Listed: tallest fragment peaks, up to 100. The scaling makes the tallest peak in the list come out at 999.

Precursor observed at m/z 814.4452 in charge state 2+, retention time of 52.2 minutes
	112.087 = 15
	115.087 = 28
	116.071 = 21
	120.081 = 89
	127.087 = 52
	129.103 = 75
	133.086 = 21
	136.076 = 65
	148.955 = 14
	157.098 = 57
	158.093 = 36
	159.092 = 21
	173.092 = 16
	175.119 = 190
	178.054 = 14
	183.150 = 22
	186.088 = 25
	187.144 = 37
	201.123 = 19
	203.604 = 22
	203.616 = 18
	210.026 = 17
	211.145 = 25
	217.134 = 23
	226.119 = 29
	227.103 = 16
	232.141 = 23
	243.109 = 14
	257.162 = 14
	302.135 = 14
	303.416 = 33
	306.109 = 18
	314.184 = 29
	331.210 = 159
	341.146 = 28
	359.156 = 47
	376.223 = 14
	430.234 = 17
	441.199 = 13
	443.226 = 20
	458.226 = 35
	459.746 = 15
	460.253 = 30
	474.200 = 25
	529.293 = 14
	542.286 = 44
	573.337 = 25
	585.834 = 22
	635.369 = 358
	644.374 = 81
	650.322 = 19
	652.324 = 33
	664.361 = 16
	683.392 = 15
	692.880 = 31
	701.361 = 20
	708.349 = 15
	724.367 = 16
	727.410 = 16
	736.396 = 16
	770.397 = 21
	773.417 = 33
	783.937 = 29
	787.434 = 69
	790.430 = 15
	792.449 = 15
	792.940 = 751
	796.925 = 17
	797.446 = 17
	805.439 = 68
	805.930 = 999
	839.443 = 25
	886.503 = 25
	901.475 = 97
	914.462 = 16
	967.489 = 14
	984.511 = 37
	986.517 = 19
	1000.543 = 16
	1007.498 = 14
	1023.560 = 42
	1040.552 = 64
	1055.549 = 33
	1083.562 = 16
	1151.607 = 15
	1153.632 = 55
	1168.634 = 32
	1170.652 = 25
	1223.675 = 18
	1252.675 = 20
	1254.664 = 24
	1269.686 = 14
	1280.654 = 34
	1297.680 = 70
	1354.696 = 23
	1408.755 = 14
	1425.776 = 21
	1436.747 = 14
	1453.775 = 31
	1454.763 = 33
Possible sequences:
- [Carbamyl]-LSDVIRQEAIEGVR - moderate, 80%
Measured neutral mass: 1626.876 Da
Matched peaks: precursor-NH3^2 at 805.930; y11^2 at 635.369; y1 at 175.119; y3 at 331.210; y8 at 901.475; y6 at 644.374; a1 at 129.103; b11 at 1297.680; precursor-H2O^2 at 805.439; y9-NH3 at 1040.552; b1 at 157.098; y10-NH3 at 1153.632; b3 at 359.156; b8 at 984.511; y1-NH3 at 158.093; b4 at 458.226; b11-NH3 at 1280.654; y7 at 773.417; b9 at 1055.549; y13-NH3 at 1454.763; b10 at 1168.634; b13 at 1453.775; y12^2 at 692.880; y4 at 460.253; y3-NH3 at 314.184; b2-H2O at 226.119; b3-H2O at 341.146; y10 at 1170.652; y5 at 573.337; b12 at 1354.696; y10^2 at 585.834; a13 at 1425.776; y4-NH3 at 443.226; a4 at 430.234; b6 at 727.410; y13^2 at 736.396; b10-NH3 at 1151.607; imm(R-NH3) at 112.087; y2-NH3 at 257.162; int(SDV) at 302.135; y9^2 at 529.293; b13-NH3 at 1436.747; a11 at 1269.686; b8-NH3 at 967.489

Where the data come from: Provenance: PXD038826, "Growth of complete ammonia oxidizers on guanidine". Species of origin: Candidatus Nitrospira inopinata. The digestion used trypsin. Precursors were fragmented using HCD; instrument: Q Exactive HF.